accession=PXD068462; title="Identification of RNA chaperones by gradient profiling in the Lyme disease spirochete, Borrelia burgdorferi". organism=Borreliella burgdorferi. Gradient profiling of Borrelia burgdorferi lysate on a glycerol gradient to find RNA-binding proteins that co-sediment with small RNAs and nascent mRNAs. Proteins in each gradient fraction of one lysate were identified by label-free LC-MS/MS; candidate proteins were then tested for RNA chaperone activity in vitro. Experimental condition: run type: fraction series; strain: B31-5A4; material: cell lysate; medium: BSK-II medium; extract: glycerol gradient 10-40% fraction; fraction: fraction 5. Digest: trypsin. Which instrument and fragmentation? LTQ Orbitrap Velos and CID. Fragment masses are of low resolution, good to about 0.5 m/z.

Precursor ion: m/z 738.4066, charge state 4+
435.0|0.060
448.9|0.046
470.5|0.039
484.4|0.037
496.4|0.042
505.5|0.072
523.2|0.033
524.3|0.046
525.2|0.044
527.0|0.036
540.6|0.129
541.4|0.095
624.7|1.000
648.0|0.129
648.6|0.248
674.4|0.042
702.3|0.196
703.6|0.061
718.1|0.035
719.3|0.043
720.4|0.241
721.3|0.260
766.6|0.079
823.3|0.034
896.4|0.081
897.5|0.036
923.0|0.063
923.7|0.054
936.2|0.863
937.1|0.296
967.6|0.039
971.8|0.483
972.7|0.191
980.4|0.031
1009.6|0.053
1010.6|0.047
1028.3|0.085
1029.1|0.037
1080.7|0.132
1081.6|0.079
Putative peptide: AIENIKNIIAPELEGMSALNQVAIDRK
Chance of being right: 0.90
Runners-up: none
Formula: C128H220N36O41S
Calculated monoisotopic mass: 2949.5957 Da
Mass error: +0.5 ppm
Cleavages seen: 4 of 26
From protein: Enolase (eno, O51312)
Precursor neutral mass: 2949.597 Da
Explained peaks: 448.9 b8++ | 523.2 b5-H2O | 524.3 b5-NH3 | 541.4 b5 | 624.7 y17+++ | 702.3 y13++ or b13-NH3++ | 896.4 b8 | 897.5 b8 13C | 936.2 y17++ | 971.8 y18++ | 1009.6 b9 | 1028.3 y19++ | 1080.7 b10 | 1081.6 b10 13C